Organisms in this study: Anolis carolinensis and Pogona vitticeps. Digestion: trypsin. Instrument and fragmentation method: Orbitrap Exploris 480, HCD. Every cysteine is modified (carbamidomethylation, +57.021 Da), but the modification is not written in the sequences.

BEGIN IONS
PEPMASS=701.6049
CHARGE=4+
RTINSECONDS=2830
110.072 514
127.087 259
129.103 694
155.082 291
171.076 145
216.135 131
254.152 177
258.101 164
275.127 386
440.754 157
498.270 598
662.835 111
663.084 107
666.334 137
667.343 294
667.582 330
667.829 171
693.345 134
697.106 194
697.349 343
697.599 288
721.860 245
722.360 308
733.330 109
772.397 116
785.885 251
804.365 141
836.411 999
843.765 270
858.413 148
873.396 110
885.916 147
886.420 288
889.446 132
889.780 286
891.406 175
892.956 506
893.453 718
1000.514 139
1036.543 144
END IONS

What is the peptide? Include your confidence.
HHTDLEASKITQGQFDDRYVLSSR [very strong]

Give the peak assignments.
ion	m/z
H immonium	110.072
internal SK	216.135
b2	275.127
y7^2+	440.754
y8^2+	498.270
y17^3+	667.343
y11^2+	693.345
parent-H2O^4+	697.106
parent-NH3^4+	697.349
parent-NH3^4+ isotope	697.599
y12^2+	721.860
y12^2+ isotope	722.360
b6	733.330
y13^2+	785.885
b7	804.365
y14^2+	836.411
y22^3+	843.765
b8-H2O	873.396
y23^3+	889.446
y23^3+ isotope	889.780
b8	891.406
y15^2+	892.956
y15^2+ isotope	893.453
y17^2+	1000.514

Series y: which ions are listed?
y7, y8, y11, y12, y13, y14, y15, y17, y22 and y23.

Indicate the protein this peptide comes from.
Creatine kinase S-type, mitochondrial (CKMT2, A0A6J0TID5, Pogona vitticeps), residues 141 to 164.

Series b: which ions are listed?
b2, b6, b7 and b8.

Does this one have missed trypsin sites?
Missed after K9 and R18; count 2.